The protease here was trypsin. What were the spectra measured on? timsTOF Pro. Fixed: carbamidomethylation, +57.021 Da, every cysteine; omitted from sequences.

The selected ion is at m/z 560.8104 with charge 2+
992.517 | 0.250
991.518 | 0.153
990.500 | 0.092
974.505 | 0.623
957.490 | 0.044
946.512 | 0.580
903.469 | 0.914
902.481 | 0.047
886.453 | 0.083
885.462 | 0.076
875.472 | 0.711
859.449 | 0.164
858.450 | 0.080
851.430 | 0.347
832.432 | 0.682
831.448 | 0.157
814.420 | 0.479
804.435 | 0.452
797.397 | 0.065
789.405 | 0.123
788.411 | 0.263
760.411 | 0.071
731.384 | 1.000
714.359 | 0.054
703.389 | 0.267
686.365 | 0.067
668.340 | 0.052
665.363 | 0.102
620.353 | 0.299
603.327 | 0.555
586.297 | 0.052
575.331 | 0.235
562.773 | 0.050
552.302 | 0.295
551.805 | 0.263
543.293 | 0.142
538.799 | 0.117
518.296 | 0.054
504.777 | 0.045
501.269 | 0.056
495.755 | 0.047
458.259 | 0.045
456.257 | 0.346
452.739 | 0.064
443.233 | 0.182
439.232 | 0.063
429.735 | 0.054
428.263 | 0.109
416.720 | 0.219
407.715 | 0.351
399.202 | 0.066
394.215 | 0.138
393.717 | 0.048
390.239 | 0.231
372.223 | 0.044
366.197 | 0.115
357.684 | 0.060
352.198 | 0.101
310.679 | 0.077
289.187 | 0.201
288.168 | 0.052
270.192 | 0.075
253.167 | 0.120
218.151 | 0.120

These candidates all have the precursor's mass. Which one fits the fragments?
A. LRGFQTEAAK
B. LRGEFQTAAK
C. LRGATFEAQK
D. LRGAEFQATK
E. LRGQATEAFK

Result: B, LRGEFQTAAK. Matched b and y ions stand at 10 for A, 15 for B, 3 for C, 3 for D and 3 for E.

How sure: almost certain, 99%
Annotation: b6 = 731.384 | b8 = 903.469 | a8 = 875.472 | b7 = 832.432 | b9 = 974.505 | a9 = 946.512 | b5 = 603.327 | b7-H2O = 814.420 | a7 = 804.435 | b7-H2O^2+ = 407.715 | y8 = 851.430 | b4 = 456.257 | p-NH3^2+ = 552.302 | a6 = 703.389 | p-H2O^2+ = 551.805 | a5 = 575.331 | y4 = 390.239 | b7^2+ = 416.720 | y3 = 289.187 | b8-H2O^2+ = 443.233 | b2-NH3 = 253.167 | y2 = 218.151 | b6^2+ = 366.197 | a4 = 428.263 | y6 = 665.363 | y9-NH3 = 990.500 | b8-H2O = 885.462 | b2 = 270.192 | b4-NH3 = 439.232 | b6-NH3^2+ = 357.684 | y5-NH3 = 501.269 | b6-NH3 = 714.359 | y5 = 518.296 | b5-NH3 = 586.297 | y9-NH3^2+ = 495.755 | y4-H2O = 372.223 | b9-NH3 = 957.490